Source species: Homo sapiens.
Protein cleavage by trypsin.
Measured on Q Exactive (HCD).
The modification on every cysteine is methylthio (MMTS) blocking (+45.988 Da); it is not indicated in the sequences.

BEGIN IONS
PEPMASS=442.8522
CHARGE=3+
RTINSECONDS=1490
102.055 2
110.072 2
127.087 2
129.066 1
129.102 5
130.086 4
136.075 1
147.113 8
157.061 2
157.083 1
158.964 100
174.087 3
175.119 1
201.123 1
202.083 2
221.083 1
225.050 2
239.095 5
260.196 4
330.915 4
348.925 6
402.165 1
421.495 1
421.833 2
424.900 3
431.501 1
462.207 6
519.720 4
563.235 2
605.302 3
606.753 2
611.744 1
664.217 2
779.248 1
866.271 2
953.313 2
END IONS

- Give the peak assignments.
  102.055 = Imm-E; 129.102 = y1-H2O; 130.086 = y1-NH3; 147.113 = y1; 174.087 = a2; 202.083 = b2; 260.196 = y2; 462.207 = y7++; 519.720 = y8++; 563.235 = y9++; 606.753 = y10++

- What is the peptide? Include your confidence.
  NSSDCRDNEIK (very strong)

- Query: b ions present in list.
  b2.

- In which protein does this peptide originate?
  PHD finger protein 3 (PHF3, Q92576), residues 839 to 849.

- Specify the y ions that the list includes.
  y1, y2, y7, y8, y9 and y10.